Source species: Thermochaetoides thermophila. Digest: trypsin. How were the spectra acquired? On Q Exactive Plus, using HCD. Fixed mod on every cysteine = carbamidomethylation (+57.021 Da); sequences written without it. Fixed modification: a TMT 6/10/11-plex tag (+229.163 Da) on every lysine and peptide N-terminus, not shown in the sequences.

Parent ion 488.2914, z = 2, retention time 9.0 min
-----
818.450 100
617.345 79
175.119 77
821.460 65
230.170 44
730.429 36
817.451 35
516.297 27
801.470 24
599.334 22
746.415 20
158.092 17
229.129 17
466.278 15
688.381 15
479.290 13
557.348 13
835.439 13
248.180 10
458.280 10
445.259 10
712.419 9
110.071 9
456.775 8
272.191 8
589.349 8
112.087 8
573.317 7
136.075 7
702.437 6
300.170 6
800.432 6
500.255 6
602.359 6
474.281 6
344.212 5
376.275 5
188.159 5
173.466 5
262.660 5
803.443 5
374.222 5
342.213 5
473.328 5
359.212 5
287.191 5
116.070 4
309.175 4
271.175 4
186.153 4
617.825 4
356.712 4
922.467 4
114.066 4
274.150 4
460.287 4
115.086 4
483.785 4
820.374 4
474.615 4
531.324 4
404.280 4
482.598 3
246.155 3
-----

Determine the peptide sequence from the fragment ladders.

From precursor m/z 488.2914 and charge 2+, the neutral mass comes to 974.568 Da.

The y-ion series, read from the C-terminus, with a start of 19.018 (water plus a proton):
y1 175.119: +156.101 = R
y2 246.155: +71.036 = A
y4 460.287: +214.132 = perhaps L/I + T (order unknown)
y5 531.324: +71.037 = A
y6 602.359: +71.035 = A
The last y ion falls 373.22 short of MH+, which corresponds to perhaps G + S, after taking off the terminal +229.16 (order unknown)

b ions: N-terminus first, starting mass one proton (1.007):
b1 287.191: +286.184 = G with the terminal +229.16
b2 374.222: +87.031 = S
b3 445.259: +71.037 = A
b4 516.297: +71.038 = A
b5 617.345: +101.048 = T
b6 730.429: +113.084 = L/I
b7 801.470: +71.041 = A
Remaining mass between the last b ion and MH+ - H2O: 156.09 = R

Spectrum assigned to GSAATLAR (calc. 974.571 Da). The mass differences alone cannot distinguish L from I.

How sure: 99%
Peak annotations:
m/z 175.119: y1
m/z 246.155: y2
m/z 460.287: y4
m/z 531.324: y5
m/z 602.359: y6
m/z 287.191: b1
m/z 374.222: b2
m/z 445.259: b3
m/z 516.297: b4
m/z 617.345: b5
m/z 730.429: b6
m/z 801.470: b7
m/z 158.092: y1-NH3
m/z 229.129: y2-NH3
m/z 342.213: y3-NH3
m/z 599.334: b5-H2O
m/z 712.419: b6-H2O
m/z 589.349: a5
m/z 702.437: a6
m/z 479.290: precursor-H2O²⁺
m/z 112.087: imm(R-NH3)
m/z 230.170: whole tag